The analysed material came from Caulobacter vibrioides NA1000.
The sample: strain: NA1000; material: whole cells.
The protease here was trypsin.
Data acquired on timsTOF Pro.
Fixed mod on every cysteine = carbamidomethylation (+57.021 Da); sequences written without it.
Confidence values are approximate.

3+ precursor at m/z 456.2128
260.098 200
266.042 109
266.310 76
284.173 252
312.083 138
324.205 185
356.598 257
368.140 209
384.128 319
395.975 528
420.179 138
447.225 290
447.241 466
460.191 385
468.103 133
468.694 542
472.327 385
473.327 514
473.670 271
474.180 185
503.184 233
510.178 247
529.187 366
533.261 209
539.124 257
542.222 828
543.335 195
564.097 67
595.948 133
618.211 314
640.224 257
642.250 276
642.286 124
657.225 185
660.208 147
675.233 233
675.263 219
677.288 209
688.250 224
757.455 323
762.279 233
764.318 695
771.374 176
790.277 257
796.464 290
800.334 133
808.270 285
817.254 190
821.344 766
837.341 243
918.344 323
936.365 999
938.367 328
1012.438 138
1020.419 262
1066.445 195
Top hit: AIVFDGSDDYHK (0.99)
Mods: none | Molecular formula: C61H87N15O21 | Matched intensity: 31% | Backbone bonds with an ion: 7 of 11 | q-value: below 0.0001 | Protein: D-xylonate dehydratase (xylD, Q9A9Z2) | Residues: 426-437 | Species: Caulobacter vibrioides | Stretches of unproven order: A1-V3, H11-K12
Labelled peaks: 284.173 is y2 | 447.241 is y3 | 677.288 is y5 | 764.318 is y6 | 821.344 is y7 | 936.365 is y8 | 468.694 is y8++ | 542.222 is y9++ | 918.344 is y8-H2O